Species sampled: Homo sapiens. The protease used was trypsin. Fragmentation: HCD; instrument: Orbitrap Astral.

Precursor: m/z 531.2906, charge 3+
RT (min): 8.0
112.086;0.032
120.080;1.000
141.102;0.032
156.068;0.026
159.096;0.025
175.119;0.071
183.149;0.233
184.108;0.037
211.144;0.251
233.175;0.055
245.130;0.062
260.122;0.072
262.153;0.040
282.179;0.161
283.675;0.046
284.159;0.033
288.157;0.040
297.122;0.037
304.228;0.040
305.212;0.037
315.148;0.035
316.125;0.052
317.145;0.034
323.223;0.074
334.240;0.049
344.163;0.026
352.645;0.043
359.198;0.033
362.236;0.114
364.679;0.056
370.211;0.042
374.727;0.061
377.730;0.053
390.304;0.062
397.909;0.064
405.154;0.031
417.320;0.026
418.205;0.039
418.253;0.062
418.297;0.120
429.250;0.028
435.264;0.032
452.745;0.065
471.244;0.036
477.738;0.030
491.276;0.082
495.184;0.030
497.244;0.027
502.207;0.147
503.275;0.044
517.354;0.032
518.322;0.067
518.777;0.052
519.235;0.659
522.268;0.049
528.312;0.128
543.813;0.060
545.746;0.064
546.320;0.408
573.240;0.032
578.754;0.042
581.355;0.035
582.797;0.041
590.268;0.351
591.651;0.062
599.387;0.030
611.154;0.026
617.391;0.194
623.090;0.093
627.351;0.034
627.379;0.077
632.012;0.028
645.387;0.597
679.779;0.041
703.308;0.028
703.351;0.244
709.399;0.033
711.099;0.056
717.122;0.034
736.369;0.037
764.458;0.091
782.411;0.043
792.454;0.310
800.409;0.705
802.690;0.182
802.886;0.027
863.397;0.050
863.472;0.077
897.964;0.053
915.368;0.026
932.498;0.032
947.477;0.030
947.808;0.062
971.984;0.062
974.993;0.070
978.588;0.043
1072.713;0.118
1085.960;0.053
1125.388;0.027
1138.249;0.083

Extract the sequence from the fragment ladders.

The neutral mass of the precursor (m/z 531.2906, 3+) is 1590.850 Da.

Take water plus a proton (19.018) as the start and read the y series from the C-terminus:
y1 175.119: +156.101 = R
y2 262.153: +87.034 = S
y4 519.235: +257.082 = a mass that would fit C(+57.02) + P, or E + Q
y5 590.268: +71.033 = A
y6 703.351: +113.083 = L/I
y7 800.409: +97.058 = P
y8 947.477: +147.068 = F
Subtract the last y ion from the whole peptide (MH+): 644.38 = a gap that this step does not resolve

b series, N-terminal residue first, counted from a proton (1.007):
b1 362.236: +361.229 = G with the terminal +304.21
b3 546.320: +184.084 = a mass that would fit P + S
b4 645.387: +99.067 = V
b5 792.454: +147.067 = F

Sequence with mass gaps: [+304.2071]-G<184.084>VFPLA<257.082>SR. Any L could be I.

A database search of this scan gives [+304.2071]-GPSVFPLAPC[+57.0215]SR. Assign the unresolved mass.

184.084 Da is PS, whose residues add up to 184.085.
257.082 Da is PC[+57.0215], whose residues add up to 257.083.
Whole peptide: calculated 1590.851 Da, measured 1590.850.

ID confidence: near certain
Identified fragments: 112.086 (immonium R-NH3); 120.080 (immonium F); 175.119 (y1); 183.149 (internal PL-CO); 211.144 (internal PL); 245.130 (internal FP); 260.122 (y4^2+); 262.153 (y2); 282.179 (internal PLA); 284.159 (internal PSV); 305.212 (cleaved tag); 334.240 (a1); 362.236 (b1); 405.154 (y3-NH3); 429.250 (internal FPLA); 502.207 (y4-NH3); 518.322 (a3); 519.235 (y4); 528.312 (b3-H2O); 546.320 (b3); 573.240 (y5-NH3); 590.268 (y5); 617.391 (a4); 627.379 (b4-H2O); 645.387 (b4); 703.351 (y6); 764.458 (a5); 792.454 (b5); 800.409 (y7); 947.477 (y8)